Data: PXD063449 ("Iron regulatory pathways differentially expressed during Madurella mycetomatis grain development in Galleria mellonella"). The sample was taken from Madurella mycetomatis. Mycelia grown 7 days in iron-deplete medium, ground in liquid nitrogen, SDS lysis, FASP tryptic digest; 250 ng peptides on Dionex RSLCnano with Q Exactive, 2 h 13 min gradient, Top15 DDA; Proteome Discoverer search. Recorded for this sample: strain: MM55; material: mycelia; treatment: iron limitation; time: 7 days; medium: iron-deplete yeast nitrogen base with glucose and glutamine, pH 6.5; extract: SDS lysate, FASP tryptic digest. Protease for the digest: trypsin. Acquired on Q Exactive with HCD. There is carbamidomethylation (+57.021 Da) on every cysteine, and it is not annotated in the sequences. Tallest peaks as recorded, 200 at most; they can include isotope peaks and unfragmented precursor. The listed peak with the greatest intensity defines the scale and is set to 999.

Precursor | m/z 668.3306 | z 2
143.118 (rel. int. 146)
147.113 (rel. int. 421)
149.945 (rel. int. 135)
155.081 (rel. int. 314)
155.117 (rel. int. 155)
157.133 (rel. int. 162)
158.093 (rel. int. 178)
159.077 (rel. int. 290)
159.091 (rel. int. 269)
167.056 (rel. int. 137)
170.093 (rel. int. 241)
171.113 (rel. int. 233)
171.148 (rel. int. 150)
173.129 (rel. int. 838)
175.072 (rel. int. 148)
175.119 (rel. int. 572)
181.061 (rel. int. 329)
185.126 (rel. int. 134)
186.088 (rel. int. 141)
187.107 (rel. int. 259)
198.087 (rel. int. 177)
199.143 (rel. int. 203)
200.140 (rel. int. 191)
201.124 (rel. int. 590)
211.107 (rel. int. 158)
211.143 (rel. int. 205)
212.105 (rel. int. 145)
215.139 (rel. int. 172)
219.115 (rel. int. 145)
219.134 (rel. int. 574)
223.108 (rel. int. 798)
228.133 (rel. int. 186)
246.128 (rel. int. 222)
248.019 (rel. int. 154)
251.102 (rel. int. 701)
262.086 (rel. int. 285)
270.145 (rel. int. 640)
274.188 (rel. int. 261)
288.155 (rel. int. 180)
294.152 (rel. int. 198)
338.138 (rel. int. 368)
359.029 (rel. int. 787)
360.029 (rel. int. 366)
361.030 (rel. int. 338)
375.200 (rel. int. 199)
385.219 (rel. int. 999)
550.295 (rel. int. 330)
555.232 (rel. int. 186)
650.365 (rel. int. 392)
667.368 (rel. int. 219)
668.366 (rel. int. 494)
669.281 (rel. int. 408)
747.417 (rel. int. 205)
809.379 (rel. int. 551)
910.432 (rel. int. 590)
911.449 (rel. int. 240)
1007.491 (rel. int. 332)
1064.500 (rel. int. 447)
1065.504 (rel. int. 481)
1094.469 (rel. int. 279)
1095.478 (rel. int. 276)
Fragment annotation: 385.219 = y3-H2O, 910.432 = y8, 175.119 = y1, 809.379 = y7, 1065.504 = y10 iso1, 1064.500 = y10, 550.295 = y4, 159.077 = b2, 274.188 = y2, 228.133 = int(GLG), 158.093 = y1-NH3
Call: TGLGPTGSDFEVR
Estimated confidence: 99%
Other candidates: n/a
Mods: none; Calculated mass: 1334.6466 Da; Precursor error: +0.0 ppm; Protein: AP-3 complex subunit mu-2 (MMYC01_208882, A0A175VSD0); Position in protein: 192-204; Precursor neutral mass: 1334.647 Da; Order taken from the database: T1-G2, G4-P5, G7-D9, F10-E11